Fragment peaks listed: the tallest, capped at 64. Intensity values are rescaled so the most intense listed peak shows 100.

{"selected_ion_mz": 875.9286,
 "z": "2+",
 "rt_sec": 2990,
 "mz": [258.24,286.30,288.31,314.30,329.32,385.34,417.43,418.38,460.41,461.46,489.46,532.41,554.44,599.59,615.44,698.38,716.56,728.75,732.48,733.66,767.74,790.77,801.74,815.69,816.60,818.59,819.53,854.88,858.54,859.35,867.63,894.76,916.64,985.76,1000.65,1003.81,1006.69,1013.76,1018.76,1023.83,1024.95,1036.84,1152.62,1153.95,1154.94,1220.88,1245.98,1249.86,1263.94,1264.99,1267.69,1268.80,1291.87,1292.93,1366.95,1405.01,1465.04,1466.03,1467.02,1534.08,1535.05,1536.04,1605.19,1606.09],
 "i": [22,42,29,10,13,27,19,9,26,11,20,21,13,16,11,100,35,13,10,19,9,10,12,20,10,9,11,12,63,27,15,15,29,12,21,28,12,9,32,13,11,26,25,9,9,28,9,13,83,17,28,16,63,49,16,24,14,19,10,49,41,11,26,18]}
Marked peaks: 258.24 is a2, 286.30 is b2, 329.32 is y3-18, 385.34 is b3, 460.41 is y4, 461.46 is y4 13C, 599.59 is b5, 733.66 is y12^2+, 767.74 is b12^2+, 894.76 is y7, 1006.69 is y8-17, 1013.76 is b8, 1023.83 is y8, 1024.95 is y8 13C, 1152.62 is y9, 1267.69 is y10, 1268.80 is y10 13C, 1291.87 is b10, 1292.93 is b10 13C, 1366.95 is y11, 1405.01 is b11, 1466.03 is y12, 1467.02 is y12 13C, 1534.08 is b12, 1535.05 is b12 13C
Interpretation: [+57.0215]-VEVVDEERYDIEAK (toss-up, 55%) / VE[+57.0215]VVDEERYDIEAK (long shot, 15%)
The doubt is over which residue is modified.
Neutral mass: 1749.843 Da

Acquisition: The analysed material came from Mus musculus. Proteins were cut into peptides with trypsin. Fragmentation was carried out by CID, with LTQ Orbitrap Elite as the instrument. Fragment m/z values are accurate only to about 0.5.